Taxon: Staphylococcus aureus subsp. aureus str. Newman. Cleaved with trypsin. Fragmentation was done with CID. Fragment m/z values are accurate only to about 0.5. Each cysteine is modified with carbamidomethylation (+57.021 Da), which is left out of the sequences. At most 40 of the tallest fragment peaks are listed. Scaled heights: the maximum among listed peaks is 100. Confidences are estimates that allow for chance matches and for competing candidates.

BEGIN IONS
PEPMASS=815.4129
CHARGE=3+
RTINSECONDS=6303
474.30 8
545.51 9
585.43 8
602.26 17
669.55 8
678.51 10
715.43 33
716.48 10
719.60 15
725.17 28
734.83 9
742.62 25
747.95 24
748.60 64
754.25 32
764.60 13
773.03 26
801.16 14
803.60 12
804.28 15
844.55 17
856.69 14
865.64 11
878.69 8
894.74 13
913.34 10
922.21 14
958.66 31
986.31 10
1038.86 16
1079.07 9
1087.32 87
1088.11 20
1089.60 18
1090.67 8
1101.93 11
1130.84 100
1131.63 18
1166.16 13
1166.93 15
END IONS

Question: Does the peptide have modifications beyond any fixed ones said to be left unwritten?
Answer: None.

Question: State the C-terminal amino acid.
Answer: Residue: lysine (K).

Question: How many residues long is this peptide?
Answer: A total of 22 residues.

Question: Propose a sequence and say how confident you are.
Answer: IASPSSITHFNSLMNEIQNNVK
Conf.: 0.99

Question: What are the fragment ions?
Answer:
474.30	y4+
545.51	y9++
585.43	y5-NH3+
602.26	y5+
669.55	b13-H2O++
678.51	b13++
715.43	y6+
716.48	y6+ M+1
754.25	y20+++
801.16	b15++
844.55	y7+ or y14++
856.69	b16-H2O++
865.64	b16++
922.21	b17++
958.66	y8+
986.31	b18++ or y17-H2O++
1038.86	y18++
1087.32	y19++
1089.60	y9+
1090.67	y9+ M+1
1130.84	y20++
1166.16	y21++

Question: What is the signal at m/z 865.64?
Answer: What appears at m/z 865.64 is b16++, namely the first 16 residues (IASPSSITHFNSLMNE), charge 2+.

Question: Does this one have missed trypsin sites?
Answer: No.

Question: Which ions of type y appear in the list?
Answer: y4, y5, y6, y8, y9, y18, y19, y20 and y21.

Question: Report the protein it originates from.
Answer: Cell envelope-related transcriptional attenuator (NWMN_2211, A0A0H3KIE3), residues 234 to 255.